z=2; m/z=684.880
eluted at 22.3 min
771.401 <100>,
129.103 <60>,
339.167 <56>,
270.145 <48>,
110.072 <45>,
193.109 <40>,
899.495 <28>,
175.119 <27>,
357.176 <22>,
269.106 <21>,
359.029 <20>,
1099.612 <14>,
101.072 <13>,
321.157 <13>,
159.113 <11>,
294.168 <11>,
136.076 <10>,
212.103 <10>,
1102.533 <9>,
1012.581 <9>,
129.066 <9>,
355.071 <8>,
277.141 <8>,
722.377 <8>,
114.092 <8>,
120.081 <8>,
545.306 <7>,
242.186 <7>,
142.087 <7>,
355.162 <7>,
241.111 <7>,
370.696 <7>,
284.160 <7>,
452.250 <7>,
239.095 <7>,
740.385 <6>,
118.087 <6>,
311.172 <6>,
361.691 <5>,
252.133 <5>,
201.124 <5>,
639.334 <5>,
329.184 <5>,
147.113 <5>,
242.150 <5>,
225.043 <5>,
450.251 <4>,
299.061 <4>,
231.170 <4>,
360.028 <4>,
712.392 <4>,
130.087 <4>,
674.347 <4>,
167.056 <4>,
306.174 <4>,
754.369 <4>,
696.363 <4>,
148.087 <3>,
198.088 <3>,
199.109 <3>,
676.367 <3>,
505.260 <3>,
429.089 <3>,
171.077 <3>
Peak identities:
y1 175.119
y4 545.306
y5 674.347
y6 771.401
y7 899.495
y7++ 450.251
y8 1012.581
y9 1099.612
b1 142.087
b2 270.145
b3 357.176
y6-NH3 754.369
b2-H2O 252.133
b3-H2O 339.167
b4-H2O 452.250
a1 114.092
a2 242.150
a3 329.184
p-NH3++ 676.367
int SL 201.124
int LK 242.186
int PEQ 355.162
immonium Q 101.072
Best match: [+27.9949]-IQSLKPEQIER (0.90)
Formula: C59H101N17O20; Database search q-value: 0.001; Observed mass: 1367.745 Da

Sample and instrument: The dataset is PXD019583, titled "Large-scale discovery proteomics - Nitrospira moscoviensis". Taxonomy: Nitrospira moscoviensis. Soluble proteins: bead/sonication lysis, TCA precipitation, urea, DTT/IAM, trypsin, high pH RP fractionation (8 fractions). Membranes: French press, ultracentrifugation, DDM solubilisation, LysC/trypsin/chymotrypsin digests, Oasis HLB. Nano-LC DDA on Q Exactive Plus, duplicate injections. Recorded for this sample: strain: M-1; genome: NZ_CP011801.1; material: cells; medium: NOB mineral salts medium with nitrite; setting: membrane bioreactor, steady state; extract: membrane protein fraction (DDM solubilised). The digest was prepared with trypsin.